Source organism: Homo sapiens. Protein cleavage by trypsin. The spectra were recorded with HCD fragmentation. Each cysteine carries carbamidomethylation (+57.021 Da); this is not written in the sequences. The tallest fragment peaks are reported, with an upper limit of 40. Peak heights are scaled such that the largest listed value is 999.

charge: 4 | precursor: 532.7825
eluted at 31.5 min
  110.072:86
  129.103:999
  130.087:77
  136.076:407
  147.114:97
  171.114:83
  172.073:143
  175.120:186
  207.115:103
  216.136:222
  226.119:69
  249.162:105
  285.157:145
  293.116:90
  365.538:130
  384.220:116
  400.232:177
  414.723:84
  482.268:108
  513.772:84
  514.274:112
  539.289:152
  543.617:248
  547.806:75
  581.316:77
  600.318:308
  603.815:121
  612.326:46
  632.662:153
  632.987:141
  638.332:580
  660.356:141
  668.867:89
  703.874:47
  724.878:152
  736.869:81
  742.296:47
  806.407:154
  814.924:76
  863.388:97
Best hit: SKNGLYEIENGRPRNPAGR (confident)
Modifications: none
Monoisotopic mass: 2127.0933 Da
Share of listed intensity explained: 66%
Source protein: ADP-ribose pyrophosphatase, mitochondrial (NUDT9, Q9BW91)
Location: 135-153
Species: Homo sapiens
Observed mass: 2127.101 Da
Peaks accounted for:
136.076,Y immonium
171.114,internal GL
172.073,internal NG
175.120,y1
216.136,b2
226.119,internal PAG
285.157,internal NGL
293.116,internal YE
365.538,y10^3+
384.220,y7^2+
400.232,y4
482.268,b5-H2O
514.274,y5
539.289,y10-NH3^2+
543.617,y14^3+
547.806,y10^2+
581.316,y15^3+
600.318,y16^3+
603.815,y11-NH3^2+
612.326,y11^2+
638.332,y17^3+
660.356,y12-NH3^2+
668.867,y12^2+
724.878,y13-NH3^2+
806.407,y14-NH3^2+
814.924,y14^2+